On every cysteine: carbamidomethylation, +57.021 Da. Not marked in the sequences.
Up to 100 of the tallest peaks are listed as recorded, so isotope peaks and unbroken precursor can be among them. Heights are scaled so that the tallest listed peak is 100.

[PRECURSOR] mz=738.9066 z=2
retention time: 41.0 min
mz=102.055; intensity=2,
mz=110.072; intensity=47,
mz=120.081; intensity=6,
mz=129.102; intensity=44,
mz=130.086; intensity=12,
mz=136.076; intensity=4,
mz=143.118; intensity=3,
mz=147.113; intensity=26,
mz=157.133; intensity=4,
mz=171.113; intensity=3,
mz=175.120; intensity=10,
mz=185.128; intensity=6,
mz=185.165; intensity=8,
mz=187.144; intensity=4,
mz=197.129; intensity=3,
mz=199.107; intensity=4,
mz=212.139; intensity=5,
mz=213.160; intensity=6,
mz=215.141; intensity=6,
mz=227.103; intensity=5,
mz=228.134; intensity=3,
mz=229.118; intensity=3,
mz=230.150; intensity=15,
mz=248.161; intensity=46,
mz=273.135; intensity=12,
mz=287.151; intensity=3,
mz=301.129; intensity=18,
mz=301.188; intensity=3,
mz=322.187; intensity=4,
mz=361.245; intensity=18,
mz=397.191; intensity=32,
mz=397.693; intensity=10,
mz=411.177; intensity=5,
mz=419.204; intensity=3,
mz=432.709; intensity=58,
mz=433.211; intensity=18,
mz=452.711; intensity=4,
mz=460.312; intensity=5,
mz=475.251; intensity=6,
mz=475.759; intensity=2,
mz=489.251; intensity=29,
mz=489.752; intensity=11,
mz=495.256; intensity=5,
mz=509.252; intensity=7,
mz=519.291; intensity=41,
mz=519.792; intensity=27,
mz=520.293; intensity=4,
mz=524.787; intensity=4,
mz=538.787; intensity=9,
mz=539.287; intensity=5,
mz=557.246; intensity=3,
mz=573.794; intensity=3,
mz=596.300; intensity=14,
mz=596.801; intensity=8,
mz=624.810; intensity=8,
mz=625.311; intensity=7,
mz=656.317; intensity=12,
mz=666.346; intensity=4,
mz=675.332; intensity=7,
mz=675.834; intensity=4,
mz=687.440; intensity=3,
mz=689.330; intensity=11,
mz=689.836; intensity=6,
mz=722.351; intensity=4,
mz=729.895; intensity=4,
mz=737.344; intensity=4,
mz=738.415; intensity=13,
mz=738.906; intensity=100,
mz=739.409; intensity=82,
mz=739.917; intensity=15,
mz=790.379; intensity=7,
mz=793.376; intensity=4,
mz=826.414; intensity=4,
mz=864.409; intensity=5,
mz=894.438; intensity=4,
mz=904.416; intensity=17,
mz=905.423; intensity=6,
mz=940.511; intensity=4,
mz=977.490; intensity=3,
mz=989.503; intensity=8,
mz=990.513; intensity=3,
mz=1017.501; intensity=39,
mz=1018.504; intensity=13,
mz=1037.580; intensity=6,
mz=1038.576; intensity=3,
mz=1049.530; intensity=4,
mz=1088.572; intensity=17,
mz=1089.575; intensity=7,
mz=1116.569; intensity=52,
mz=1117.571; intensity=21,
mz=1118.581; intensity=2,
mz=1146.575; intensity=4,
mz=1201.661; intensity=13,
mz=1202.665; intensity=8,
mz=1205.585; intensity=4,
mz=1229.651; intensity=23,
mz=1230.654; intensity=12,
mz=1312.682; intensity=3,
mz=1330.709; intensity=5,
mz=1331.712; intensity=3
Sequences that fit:
1. FRDELEGGLVITK (confident)
Modifications: none
Chemical formula: C66H109N17O21
Calculated mass: 1475.7984 Da
Intensity explained: 52%
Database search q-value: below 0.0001
Source protein: Transcriptional regulator MraZ (mraZ, Q0RNQ0)
Residues the ladder does not order: F1-D3, E4-E6
Fragment ions:
102.06: E immonium
120.08: F immonium
129.10: y1-H2O+
130.09: y1-NH3+
147.11: y1+
228.13: internal GGL
230.15: y2-H2O+
248.16: y2+
287.15: b2-NH3+
361.25: y3+
419.20: b3+
452.71: b8++
460.31: y4+
509.25: b9++
687.44: y7+
729.90: prec-H2O++
738.91: prec++
739.41: prec++ M+1
790.38: b6+
904.42: b8+
905.42: b8+ M+1
989.50: a9+
990.51: a9+ M+1
1017.50: b9+
1018.50: b9+ M+1
1088.57: a10+
1089.58: a10+ M+1
1116.57: b10+
1117.57: b10+ M+1
1118.58: b10+ M+2
1201.66: a11+
1202.67: a11+ M+1
1229.65: b11+
1230.65: b11+ M+1
1312.68: b12-H2O+
1330.71: b12+
1331.71: b12+ M+1

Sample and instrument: This one is from Frankia alni ACN14a. Sample conditions: strain: ACN14a. The protein sample was treated with trypsin for digestion. These spectra were measured on Q Exactive.